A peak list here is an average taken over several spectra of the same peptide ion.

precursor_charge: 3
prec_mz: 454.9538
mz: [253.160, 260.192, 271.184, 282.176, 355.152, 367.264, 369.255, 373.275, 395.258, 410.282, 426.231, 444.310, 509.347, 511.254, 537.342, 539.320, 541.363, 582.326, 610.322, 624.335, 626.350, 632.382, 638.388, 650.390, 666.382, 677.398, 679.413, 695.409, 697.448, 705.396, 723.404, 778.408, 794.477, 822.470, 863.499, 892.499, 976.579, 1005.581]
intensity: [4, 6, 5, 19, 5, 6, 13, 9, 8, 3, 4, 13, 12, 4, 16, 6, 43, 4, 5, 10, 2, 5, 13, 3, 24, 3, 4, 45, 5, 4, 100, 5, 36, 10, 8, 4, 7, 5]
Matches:
#1 VLRPAEGVPALLK [99%]
Elemental formula: C63H111N17O16 | Cleavages seen: 9 of 12
Labelled peaks:
723.404,b7+
695.409,a7+
541.363,y5+
794.477,a8+
666.382,b6+
282.176,PAL internal
537.342,b5+
444.310,y4+
638.388,a6+
369.255,b3+
509.347,a5+
822.470,b8+
373.275,y3+
395.258,PALL internal
260.192,y2+
271.184,y5++
355.152,PAEG internal
697.448,y7+
632.382,y12++
705.396,b7-H2O+

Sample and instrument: The sample was sourced from Zea mays. MS2 fragmentation method: CID.